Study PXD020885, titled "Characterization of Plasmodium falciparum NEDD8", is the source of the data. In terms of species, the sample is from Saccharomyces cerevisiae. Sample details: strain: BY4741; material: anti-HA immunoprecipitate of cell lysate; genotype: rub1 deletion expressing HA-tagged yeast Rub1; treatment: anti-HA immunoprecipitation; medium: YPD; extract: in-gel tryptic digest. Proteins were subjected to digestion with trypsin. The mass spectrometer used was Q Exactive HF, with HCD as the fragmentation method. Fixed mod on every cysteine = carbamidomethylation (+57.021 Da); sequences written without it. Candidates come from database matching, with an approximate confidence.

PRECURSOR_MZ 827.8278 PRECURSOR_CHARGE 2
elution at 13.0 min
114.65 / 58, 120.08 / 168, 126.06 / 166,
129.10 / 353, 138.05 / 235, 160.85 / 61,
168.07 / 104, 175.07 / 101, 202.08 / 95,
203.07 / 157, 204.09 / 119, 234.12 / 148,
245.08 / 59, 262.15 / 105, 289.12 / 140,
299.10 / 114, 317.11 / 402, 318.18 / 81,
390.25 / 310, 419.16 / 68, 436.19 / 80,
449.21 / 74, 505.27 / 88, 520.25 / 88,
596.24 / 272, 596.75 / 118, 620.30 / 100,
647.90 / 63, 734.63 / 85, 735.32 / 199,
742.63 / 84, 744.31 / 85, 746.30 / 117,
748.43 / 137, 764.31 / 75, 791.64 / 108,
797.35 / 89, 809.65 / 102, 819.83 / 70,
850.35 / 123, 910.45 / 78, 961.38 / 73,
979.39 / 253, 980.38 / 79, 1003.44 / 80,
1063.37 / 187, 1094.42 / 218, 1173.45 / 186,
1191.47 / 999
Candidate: DSNFPDEDDDDSRK
Confidence: almost certain
Chemical formula: C65H95N19O32
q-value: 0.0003
Protein: Suppressor of kinetochore protein 1 (SKP1, P52286)
Protein positions: 99-112
Measured neutral mass: 1653.641 Da
Residues whose order the peaks leave open: D1-S2, S12-K14
Explained peaks: 120.08 [F immonium] | 129.10 [y1-H2O] | 175.07 [a2] | 202.08 [internal SN] | 203.07 [b2] | 245.08 [internal DE] | 289.12 [a3] | 299.10 [b3-H2O] | 317.11 [b3] | 390.25 [y3] | 505.27 [y4] | 596.24 [y10(2+)] | 620.30 [y5] | 850.35 [y7] | 961.38 [y8-H2O] | 979.39 [y8] | 1094.42 [y9] | 1191.47 [y10]